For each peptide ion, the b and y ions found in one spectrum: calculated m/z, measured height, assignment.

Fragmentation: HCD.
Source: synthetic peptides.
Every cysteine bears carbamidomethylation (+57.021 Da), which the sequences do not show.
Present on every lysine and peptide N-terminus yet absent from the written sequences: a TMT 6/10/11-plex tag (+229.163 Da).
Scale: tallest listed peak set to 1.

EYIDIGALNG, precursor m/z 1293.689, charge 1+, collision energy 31
{359.213, 0.13} [b1]
{522.276, 0.23} [b2]
{635.360, 0.17} [b3]
{750.387, 1.00} [b4]
{863.471, 0.27} [b5]
{920.493, 0.31} [b6]
{991.530, 0.35} [b7]
{1104.614, 0.14} [b8]
{1218.657, 0.06} [b9]

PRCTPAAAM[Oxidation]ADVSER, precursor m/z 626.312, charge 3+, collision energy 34
{175.119, 0.54} [y1]
{242.166, 0.07} [b2(2+)]
{304.162, 0.06} [y2]
{322.181, 0.07} [b3(2+)]
{372.705, 0.16} [b4(2+)]
{391.194, 0.13} [y3]
{412.184, 0.05} [y7(2+)]
{421.231, 0.07} [b5(2+)]
{447.703, 0.05} [y8(2+)]
{456.750, 0.51} [b6(2+)]
{490.262, 1.00} [y4]
{492.268, 0.71} [b7(2+)]
{527.787, 0.80} [b8(2+)]
{567.266, 0.08} [y11(2+)]
{601.305, 0.41} [b9(2+)]
{636.823, 0.12} [b10(2+)]
{676.326, 0.60} [y6]
{694.337, 0.76} [b11(2+)]
{743.871, 0.09} [b12(2+)]
{787.387, 0.06} [b13(2+)]
{823.361, 0.13} [y7]
{851.908, 0.14} [b14(2+)]
{894.399, 0.14} [y8]
{912.492, 0.09} [b6]
{965.436, 0.09} [y9]
{983.529, 0.12} [b7]
{1054.567, 0.05} [b8]

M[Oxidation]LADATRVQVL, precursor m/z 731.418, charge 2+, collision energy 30
{377.206, 0.40} [b1]
{616.337, 0.20} [b9(2+)]
{665.871, 0.20} [b10(2+)]
{676.354, 0.40} [b4]
{786.483, 1.00} [y7]
{972.547, 0.20} [y9]
{1085.631, 0.20} [y10]

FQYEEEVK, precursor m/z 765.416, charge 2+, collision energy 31
{376.276, 1.00} [y1]
{377.239, 0.90} [b1]
{475.344, 0.64} [y2]
{505.297, 0.93} [b2]
{604.387, 0.59} [y3]
{668.361, 0.47} [b3]
{733.429, 0.69} [y4]
{797.403, 0.66} [b4]
{862.472, 0.72} [y5]
{926.446, 0.62} [b5]
{1025.535, 0.82} [y6]
{1055.488, 0.85} [b6]
{1153.594, 0.74} [y7]
{1154.557, 0.93} [b7]

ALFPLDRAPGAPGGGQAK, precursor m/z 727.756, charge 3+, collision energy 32
{301.207, 0.44} [b1]
{376.276, 0.31} [y1]
{414.291, 0.43} [b2]
{422.248, 0.42} [y7(2+)]
{447.313, 0.16} [y2]
{521.816, 0.42} [b7(2+)]
{534.804, 0.23} [y10(2+)]
{557.335, 0.16} [b8(2+)]
{561.360, 0.60} [b3]
{634.372, 0.07} [b10(2+)]
{648.373, 1.00} [y12(2+)]
{669.890, 0.21} [b11(2+)]
{689.414, 0.07} [y5]
{718.417, 0.09} [b12(2+)]
{746.436, 0.10} [y6]
{810.955, 0.75} [y15(2+)]
{843.489, 0.49} [y7]
{867.978, 0.10} [b16(2+)]
{884.489, 0.41} [y16(2+)]
{886.524, 0.39} [b6]
{903.497, 0.10} [b17(2+)]
{941.031, 0.39} [y17(2+)]
{1068.600, 0.17} [y10]
{1139.637, 0.12} [y11]

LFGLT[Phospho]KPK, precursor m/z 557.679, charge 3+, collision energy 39
{343.254, 0.65} [b1]
{376.276, 0.24} [y1]
{415.797, 0.73} [y3(2+)]
{473.328, 1.00} [y2]
{490.323, 0.24} [b2]
{547.344, 0.26} [b3]
{591.357, 0.03} [y6(2+)]
{599.854, 0.02} [b6(2+)]
{660.428, 0.15} [b4]
{664.891, 0.02} [y7(2+)]
{830.586, 0.02} [y3]

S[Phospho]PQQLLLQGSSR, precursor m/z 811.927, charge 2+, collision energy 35
{175.119, 0.40} [y1]
{262.151, 0.09} [y2]
{397.169, 1.00} [b1]
{406.204, 0.22} [y4]
{534.263, 0.20} [y5]
{622.280, 0.08} [b3]
{647.347, 0.22} [y6]
{750.339, 0.10} [b4]
{760.431, 0.29} [y7]
{863.423, 0.11} [b5]
{873.515, 0.22} [y8]
{976.507, 0.10} [b6]
{1001.574, 0.17} [y9]
{1089.591, 0.06} [b7]
{1129.632, 0.08} [y10]
{1226.685, 0.74} [y11]

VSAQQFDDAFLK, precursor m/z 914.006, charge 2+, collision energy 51
{329.239, 0.90} [b1]
{376.276, 0.40} [y1]
{416.271, 1.00} [b2]
{487.308, 0.48} [b3]
{489.360, 0.17} [y2]
{615.366, 0.34} [b4]
{636.428, 0.04} [y3]
{707.465, 0.05} [y4]
{743.425, 0.10} [b5]
{822.492, 0.01} [y5]
{890.493, 0.01} [b6]
{1005.520, 0.03} [b7]
{1120.547, 0.06} [b8]

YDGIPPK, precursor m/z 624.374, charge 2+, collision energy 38
{376.276, 0.49} [y1]
{393.234, 0.10} [b1]
{473.328, 0.20} [y2]
{508.260, 0.28} [b2]
{565.282, 0.38} [b3]
{570.381, 1.00} [y3]
{678.366, 0.44} [b4]
{683.465, 0.02} [y4]
{740.487, 0.06} [y5]
{775.419, 0.02} [b5]
{855.514, 0.04} [y6]